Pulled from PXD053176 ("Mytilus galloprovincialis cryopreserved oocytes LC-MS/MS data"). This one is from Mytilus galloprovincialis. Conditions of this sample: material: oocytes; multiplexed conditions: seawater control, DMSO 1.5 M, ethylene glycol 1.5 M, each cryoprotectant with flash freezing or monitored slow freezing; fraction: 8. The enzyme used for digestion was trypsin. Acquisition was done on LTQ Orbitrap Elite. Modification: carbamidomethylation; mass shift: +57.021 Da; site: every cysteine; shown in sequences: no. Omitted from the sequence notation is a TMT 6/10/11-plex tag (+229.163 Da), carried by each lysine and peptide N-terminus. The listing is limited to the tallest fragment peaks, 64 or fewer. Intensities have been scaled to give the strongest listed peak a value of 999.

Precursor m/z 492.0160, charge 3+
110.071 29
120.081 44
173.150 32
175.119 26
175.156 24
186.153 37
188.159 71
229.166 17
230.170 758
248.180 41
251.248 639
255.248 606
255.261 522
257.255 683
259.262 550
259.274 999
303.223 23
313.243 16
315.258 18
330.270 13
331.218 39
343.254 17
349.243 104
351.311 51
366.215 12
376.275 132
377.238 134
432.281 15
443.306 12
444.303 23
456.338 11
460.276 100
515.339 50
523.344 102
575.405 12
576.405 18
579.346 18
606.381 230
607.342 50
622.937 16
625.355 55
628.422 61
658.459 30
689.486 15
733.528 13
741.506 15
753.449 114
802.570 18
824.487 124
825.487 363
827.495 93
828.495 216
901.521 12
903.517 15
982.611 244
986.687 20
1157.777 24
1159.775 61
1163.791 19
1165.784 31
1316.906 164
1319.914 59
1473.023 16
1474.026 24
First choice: TLALLKK (very likely)
Error: -0.1 ppm | Intensity explained: 14% | Bonds covered: 6 of 6 | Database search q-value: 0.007 | Neutral mass: 1473.026 Da
Fragment assignments: 376.275 = y1; 733.528 = y2; 331.218 = b1; 444.303 = b2; 515.339 = b3; 628.422 = b4; 741.506 = b5; 303.223 = a1; 1474.026 = precursor; 230.170 = cleaved tag